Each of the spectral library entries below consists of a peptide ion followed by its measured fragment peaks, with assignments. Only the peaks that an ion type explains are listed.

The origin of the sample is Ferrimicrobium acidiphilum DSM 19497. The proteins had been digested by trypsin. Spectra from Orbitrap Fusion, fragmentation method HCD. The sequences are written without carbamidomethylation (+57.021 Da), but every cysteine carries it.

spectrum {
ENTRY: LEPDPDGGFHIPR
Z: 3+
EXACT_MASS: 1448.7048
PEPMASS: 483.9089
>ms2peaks
175.118: 105 (y1)
185.092: 128 (int(PD-28))
213.086: 223 (int(PD))
215.138: 326 (a2)
243.134: 197 (b2)
272.172: 159 (y2)
385.256: 82 (y3)
392.217: 145 (y7^2)
403.201: 190 (y11^3)
449.728: 51 (y8^2)
489.249: 32 (y9-18^2)
489.749: 43 (y9-17^2)
498.257: 999 (y9^2)
522.312: 90 (y4)
546.767: 32 (y10-18^2)
555.771: 163 (y10^2)
604.297: 238 (y11^2)
726.408: 45 (y6)
783.426: 153 (y7)
898.449: 96 (y8)
995.504: 279 (y9)
1110.543: 35 (y10)
}
Confidence: 99%

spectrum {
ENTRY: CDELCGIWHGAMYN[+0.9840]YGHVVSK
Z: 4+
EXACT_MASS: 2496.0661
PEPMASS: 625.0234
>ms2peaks
159.091: 171 (Imm-W)
234.144: 254 (y2)
245.076: 128 (int(DE))
276.064: 738 (b2)
285.173: 216 (y5^2)
313.684: 197 (y6^2)
333.212: 249 (y3)
395.215: 999 (y7^2)
405.106: 858 (b3)
432.279: 270 (y4)
452.728: 325 (y8^2)
488.562: 160 (y13^3)
488.896: 165 (y13^3 iso1)
518.190: 270 (b4)
534.260: 273 (y9^2)
550.588: 189 (y14^3)
607.289: 331 (y16^3)
607.624: 502 (y16^3 iso1)
620.520: 298 (precursor-18^4)
620.771: 758 (precursor-17^4)
621.020: 572 (precursor-17^4 iso1)
650.261: 190 (b11^2)
660.633: 488 (y17^3)
660.967: 940 (y17^3 iso1)
663.810: 178 (y12^2)
664.312: 202 (y12^2 iso1)
698.327: 240 (y18^3)
698.663: 446 (y18^3 iso1)
732.339: 522 (y13^2)
789.423: 384 (y7)
825.376: 368 (y14^2)
825.878: 423 (y14^2 iso1)
854.828: 165 (b14^2)
904.450: 994 (y8)
910.428: 361 (y16^2)
910.931: 615 (y16^2 iso1)
981.939: 135 (y17-17^2)
990.444: 502 (y17^2)
990.946: 744 (y17^2 iso1)
1067.511: 296 (y9)
}
Confidence: 99%

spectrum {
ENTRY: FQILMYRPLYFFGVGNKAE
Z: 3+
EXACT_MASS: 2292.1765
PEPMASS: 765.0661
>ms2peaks
259.107: 102 (b2-17)
276.134: 555 (b2)
300.167: 34 (int(GNK))
347.193: 33 (y3)
389.218: 176 (b3)
461.235: 32 (y4)
502.302: 48 (b4)
518.257: 133 (y5)
617.325: 43 (y6)
656.332: 25 (y7-18)
674.349: 177 (y7)
749.400: 53 (y13^2)
821.414: 99 (y8)
830.925: 152 (y14^2)
879.462: 41 (b14-18^2)
879.964: 74 (b14-17^2)
887.930: 54 (y15-17^2)
896.449: 284 (y15^2)
944.477: 42 (y16-17^2)
952.990: 512 (y16^2)
953.491: 701 (y16^2 iso1)
968.487: 67 (y9)
1001.024: 44 (y17-17^2)
1009.532: 730 (y17^2)
1010.033: 999 (y17^2 iso1)
1065.047: 85 (b18-17^2)
1065.551: 120 (b18-17^2 iso1)
1325.698: 68 (b10)
1341.690: 53 (y12)
1472.783: 83 (b11)
}
Confidence: 99%